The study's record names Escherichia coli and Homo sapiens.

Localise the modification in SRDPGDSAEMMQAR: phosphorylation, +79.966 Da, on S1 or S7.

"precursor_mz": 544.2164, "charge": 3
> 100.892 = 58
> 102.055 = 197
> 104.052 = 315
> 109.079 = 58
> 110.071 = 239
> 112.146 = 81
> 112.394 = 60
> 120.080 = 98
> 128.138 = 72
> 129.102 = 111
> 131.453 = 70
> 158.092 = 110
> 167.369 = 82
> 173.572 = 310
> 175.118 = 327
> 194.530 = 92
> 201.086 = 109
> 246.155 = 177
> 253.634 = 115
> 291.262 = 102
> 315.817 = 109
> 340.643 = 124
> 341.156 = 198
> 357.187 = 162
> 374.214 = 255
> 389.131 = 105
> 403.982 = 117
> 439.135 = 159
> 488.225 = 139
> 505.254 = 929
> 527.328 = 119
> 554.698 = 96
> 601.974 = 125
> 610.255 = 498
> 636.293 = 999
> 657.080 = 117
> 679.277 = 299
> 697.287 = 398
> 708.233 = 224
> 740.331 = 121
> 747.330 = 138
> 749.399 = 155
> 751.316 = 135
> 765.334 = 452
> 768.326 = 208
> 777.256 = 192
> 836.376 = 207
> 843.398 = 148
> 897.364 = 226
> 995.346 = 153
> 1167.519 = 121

b3 at 439.135 and b6 at 708.233: consistent with S1, not with S7. site: S1 | peptide: S[Phospho]RDPGDSAEMMQAR.

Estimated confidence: 0.99
Peak annotations: {"102.06": "immonium E", "104.05": "immonium M", "158.09": "y1-NH3", "175.12": "y1", "201.09": "int. AE", "246.16": "y2", "341.16": "b3-H3PO4", "357.19": "y3-NH3", "374.21": "y3", "389.13": "b7-H2O 2+", "439.14": "b3", "488.23": "y4-NH3", "505.25": "y4", "610.26": "b6-H3PO4", "636.29": "y5", "697.29": "b7-H3PO4", "708.23": "b6", "747.33": "y6-H2O", "765.33": "y6", "768.33": "b8-H3PO4", "777.26": "b7-H2O", "836.38": "y7", "897.36": "b9-H3PO4", "995.35": "b9"}